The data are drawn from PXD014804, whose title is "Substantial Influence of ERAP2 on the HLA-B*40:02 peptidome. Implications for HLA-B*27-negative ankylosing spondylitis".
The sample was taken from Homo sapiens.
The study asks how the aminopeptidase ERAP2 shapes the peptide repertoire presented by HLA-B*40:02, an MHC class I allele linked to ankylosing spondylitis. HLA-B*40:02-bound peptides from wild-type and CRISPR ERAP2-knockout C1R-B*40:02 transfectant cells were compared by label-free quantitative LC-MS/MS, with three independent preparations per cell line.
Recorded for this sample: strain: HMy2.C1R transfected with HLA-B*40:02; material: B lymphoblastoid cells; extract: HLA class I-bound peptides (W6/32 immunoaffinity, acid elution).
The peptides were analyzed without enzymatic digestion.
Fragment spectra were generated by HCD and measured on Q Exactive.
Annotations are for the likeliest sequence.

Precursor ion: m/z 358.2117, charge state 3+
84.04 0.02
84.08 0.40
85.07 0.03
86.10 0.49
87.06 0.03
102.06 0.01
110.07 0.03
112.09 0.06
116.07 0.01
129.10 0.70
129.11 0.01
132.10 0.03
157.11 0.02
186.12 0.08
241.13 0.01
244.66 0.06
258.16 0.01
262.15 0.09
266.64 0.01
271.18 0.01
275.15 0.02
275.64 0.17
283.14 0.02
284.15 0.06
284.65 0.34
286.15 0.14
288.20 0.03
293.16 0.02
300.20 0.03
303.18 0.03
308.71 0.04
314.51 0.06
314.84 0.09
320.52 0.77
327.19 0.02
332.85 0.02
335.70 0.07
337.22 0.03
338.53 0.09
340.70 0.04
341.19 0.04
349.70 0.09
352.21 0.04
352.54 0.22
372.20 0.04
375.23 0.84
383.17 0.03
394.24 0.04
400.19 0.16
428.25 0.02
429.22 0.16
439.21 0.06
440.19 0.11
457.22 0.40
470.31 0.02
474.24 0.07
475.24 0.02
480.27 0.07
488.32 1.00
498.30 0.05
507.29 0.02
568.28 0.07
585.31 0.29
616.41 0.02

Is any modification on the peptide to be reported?
No.

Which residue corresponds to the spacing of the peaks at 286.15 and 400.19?
The separation is 114.04, consistent with asparagine (N) at residue mass 114.04.

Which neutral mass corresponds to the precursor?
Applying (m/z − 1.00728) × 3 yields 1071.613 Da.

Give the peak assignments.
y4 = 488.32, immonium L/I = 86.10, b4 = 457.22, immonium K-NH3 = 84.08, b5-NH3 2+ = 284.65, b5 = 585.31, precursor-NH3 3+ = 352.54, b3 = 400.19, a4 = 429.22, b2 = 286.15, b4-NH3 = 440.19, GK internal = 186.12, b5-NH3 = 568.28, immonium R-NH3 = 112.09, y4 2+ = 244.66, b4-H2O = 439.21, b5-H2O 2+ = 284.15, a3 = 372.20, y7 2+ = 394.24, precursor-H2O 3+ = 352.21, y5 2+ = 308.71, y5-NH3 2+ = 300.20, immonium N = 87.06, y2 = 288.20, y6 2+ = 337.22, b3-NH3 = 383.17, y5 = 616.41, y1-H2O = 157.11, b5 2+ = 293.16, y4-H2O = 470.31, immonium E-H2O = 84.04, y2-NH3 = 271.18, a2 = 258.16, immonium E = 102.06

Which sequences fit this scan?
RENGKTVIR - 99%